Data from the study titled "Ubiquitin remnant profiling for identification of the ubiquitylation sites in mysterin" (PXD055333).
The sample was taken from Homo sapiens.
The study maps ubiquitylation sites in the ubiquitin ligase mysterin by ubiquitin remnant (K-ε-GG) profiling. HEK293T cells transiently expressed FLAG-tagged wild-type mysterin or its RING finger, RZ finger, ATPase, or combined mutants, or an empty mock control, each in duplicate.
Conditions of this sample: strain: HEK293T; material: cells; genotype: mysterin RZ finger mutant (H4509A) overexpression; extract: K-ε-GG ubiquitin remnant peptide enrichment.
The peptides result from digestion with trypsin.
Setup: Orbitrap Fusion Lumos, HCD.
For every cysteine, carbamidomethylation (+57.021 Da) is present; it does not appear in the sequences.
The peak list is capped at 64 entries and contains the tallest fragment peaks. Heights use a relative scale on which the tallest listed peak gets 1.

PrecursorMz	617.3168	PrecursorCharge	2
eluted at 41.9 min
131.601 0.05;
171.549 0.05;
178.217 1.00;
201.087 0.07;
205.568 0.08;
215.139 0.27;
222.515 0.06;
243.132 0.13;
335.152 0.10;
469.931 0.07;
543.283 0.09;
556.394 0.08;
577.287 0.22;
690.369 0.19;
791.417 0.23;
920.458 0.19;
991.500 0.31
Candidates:
- ELAETIK(gg)CR, probability 99%
PTMs: a diglycine remnant of ubiquitin on K7 | Calculated mass: 1232.6183 Da | Matched intensity: 53% | Cleavages seen: 6 of 8 | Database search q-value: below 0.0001 | Organism: Homo sapiens
What each peak is:
y2+	335.152
y3+	577.287
y4+	690.369
y5+	791.417
y6+	920.458
y7+	991.500
b2+	243.132
a2+	215.139
int(AE)	201.087